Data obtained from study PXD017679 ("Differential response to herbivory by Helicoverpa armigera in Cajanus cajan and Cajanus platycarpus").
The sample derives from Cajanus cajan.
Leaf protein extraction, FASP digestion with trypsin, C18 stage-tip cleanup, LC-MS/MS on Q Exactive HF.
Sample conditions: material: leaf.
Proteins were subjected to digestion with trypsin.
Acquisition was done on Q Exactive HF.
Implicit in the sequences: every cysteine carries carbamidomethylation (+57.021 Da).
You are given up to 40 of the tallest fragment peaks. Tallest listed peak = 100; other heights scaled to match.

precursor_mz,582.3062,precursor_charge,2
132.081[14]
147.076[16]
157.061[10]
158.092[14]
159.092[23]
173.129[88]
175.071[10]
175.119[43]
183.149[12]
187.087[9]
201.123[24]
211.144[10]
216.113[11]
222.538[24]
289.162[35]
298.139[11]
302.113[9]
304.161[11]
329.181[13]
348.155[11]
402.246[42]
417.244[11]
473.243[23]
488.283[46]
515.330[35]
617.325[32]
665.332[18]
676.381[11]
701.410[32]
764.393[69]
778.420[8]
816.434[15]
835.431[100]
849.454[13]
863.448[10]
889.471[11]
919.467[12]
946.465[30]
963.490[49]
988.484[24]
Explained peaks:
- y1-NH3+, 158.092
- a2+, 173.129
- y1+, 175.119
- b2+, 201.123
- y2+, 304.161
- b3+, 329.181
- internal AFE, 348.155
- y3+, 417.244
- y8-H2O++, 473.243
- y4+, 488.283
- y5+, 617.325
- y6+, 764.393
- y7+, 835.431
- y8-NH3+, 946.465
- y8+, 963.490
Suggested sequence: SLQAFEAIER, almost certain
Modifications: none
Chemical formula: C51H82N14O17
Theoretical neutral mass: 1162.5982 Da
Explained intensity: 57%
From protein: Cell division protein ftsZ (KK1_014937, A0A151SXQ4)
Location: 189-198